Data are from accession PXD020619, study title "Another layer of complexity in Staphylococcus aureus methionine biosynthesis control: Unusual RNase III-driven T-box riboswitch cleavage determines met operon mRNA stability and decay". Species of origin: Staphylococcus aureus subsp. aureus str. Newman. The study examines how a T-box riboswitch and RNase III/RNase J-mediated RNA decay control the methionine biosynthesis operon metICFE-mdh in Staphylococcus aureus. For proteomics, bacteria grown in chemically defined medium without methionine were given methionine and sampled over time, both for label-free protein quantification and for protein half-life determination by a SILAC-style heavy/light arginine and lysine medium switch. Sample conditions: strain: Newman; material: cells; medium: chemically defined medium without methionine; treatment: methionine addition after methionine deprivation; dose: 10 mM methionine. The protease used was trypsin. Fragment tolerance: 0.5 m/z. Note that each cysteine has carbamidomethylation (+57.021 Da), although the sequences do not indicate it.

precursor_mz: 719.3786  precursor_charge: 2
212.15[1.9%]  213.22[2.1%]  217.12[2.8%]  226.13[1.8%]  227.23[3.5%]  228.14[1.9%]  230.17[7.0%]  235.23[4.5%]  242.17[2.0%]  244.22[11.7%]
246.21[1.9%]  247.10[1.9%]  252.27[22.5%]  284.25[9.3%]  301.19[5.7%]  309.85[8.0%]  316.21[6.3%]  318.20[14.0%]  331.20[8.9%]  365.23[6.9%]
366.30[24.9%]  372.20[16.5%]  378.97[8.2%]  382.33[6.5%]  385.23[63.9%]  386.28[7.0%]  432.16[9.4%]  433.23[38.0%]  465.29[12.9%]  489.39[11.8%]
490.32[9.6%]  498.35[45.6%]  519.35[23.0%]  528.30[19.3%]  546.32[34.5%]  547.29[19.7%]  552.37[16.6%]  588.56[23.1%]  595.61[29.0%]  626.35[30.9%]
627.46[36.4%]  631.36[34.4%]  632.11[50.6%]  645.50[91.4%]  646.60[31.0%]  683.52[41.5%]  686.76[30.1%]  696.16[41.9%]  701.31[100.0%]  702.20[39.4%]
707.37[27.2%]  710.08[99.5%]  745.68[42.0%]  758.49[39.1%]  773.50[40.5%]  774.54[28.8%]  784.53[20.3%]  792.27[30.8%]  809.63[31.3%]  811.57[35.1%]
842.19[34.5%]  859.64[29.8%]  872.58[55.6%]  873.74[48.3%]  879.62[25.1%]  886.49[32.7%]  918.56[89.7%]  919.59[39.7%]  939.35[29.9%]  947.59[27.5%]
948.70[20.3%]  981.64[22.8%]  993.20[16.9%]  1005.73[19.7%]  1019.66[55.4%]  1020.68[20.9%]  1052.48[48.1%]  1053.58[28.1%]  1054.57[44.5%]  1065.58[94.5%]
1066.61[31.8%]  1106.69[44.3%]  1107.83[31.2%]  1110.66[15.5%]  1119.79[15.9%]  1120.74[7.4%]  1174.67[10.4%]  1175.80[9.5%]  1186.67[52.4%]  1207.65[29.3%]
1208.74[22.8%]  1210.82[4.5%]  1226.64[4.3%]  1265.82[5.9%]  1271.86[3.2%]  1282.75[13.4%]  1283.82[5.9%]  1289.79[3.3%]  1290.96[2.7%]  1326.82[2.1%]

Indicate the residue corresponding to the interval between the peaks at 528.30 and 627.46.
The gap equals 99.16 and corresponds to valine (V), which has a residue mass of 99.07.

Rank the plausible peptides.
DVLEAVQMSVNPK(+8) (confidence 99%)

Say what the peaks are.
y2-NH3 235.23
y2 252.27
y3 366.30
y4 465.29
b5 528.30
y5 552.37
b6 627.46
y6 683.52
y7 811.57
b8 886.49
y9 981.64
y10 1110.66
b11 1186.67
b12-H2O 1265.82

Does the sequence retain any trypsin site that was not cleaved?
None present.

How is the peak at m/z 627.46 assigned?
Peak m/z 627.46 -> b6: the first 6 residues (DVLEAV), charge 1+.

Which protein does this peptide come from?
Flotillin-like protein FloA (floA, A6QHB6), residues 117 to 129.